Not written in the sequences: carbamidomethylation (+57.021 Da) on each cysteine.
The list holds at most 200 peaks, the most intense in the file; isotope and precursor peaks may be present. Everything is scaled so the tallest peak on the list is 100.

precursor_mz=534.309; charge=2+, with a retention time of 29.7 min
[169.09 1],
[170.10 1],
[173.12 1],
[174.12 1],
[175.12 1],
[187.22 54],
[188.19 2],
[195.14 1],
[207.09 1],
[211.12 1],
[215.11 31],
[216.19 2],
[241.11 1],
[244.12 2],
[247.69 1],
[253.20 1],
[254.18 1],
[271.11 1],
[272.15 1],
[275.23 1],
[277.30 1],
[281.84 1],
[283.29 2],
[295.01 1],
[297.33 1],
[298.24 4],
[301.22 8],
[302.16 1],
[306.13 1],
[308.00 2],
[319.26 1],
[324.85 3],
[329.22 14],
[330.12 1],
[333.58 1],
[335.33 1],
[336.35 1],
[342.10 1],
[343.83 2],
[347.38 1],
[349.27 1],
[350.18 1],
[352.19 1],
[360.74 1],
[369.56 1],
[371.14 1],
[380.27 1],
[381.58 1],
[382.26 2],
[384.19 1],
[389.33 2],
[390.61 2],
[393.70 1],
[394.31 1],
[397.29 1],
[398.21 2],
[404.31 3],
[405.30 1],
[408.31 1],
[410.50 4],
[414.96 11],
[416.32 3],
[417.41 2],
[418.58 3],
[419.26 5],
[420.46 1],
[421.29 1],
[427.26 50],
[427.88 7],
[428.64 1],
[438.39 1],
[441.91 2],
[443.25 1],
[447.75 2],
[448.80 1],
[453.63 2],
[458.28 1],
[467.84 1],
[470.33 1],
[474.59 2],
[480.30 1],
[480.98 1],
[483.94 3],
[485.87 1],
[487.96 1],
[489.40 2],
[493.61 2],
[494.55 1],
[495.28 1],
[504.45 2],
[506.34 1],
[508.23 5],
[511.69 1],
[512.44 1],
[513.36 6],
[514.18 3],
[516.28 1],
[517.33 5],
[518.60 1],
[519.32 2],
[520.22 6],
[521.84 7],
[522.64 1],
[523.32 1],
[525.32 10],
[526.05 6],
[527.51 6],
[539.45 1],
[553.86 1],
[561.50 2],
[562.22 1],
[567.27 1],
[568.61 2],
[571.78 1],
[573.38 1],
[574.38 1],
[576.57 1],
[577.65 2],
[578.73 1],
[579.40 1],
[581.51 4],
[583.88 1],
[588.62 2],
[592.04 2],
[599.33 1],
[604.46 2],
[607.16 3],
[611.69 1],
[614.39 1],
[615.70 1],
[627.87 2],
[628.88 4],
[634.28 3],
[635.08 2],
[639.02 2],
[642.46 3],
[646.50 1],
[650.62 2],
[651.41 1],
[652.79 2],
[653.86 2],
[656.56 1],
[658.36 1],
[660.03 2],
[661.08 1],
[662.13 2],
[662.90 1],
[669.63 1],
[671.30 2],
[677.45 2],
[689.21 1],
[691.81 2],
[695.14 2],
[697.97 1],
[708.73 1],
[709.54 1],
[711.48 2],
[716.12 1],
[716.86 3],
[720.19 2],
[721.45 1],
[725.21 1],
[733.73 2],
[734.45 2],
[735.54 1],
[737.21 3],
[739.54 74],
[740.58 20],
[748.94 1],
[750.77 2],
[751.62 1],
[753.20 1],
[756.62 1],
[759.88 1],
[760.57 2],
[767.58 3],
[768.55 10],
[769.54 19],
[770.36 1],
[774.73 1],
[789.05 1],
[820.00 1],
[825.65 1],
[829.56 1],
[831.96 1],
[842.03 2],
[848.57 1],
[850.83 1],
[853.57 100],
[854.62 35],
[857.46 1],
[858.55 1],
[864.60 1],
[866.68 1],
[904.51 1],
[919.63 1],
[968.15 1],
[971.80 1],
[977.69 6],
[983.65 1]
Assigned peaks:
ion	m/z
y4	416.32
y6 +LL	642.46
y7 +P	739.54
y8 +N	853.57
y8++	427.26
b2 +TL	215.11
b3 +N	329.22
b7	767.58
y3-H2O	283.29
a2	187.22
y3 or a3	301.22
p-H2O++	525.32
y7 13C	740.58
y8 13C	854.62
Interpretation: TLNPLLN(+0.98)GPK
Est. probability: 0.98
Other possibilities: none
Mods: deamidation on N7
Formula: C48H82N12O15
Monoisotopic mass: 1066.6023 Da
Intensity explained: 56%
Cleavages seen: 5 of 9
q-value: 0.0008
From protein: Large ribosomal subunit protein bL21m (Tb07.5F10.440, Q57UP4)
Protein's organism: Trypanosoma brucei
Precursor neutral mass: 1066.603 Da
Stretches of unproven order: T1-L2, G8-K10

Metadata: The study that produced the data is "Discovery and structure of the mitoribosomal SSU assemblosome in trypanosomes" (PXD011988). Sample species: Trypanosoma brucei brucei TREU927. Conditions of this sample: strain: TREU927; material: affinity-purified mitoribosomal small subunit assembly intermediate. The digest was prepared with trypsin. Measurements were performed with LTQ Orbitrap Elite as the instrument. Low-resolution MS/MS; allow 0.5 m/z on fragment masses.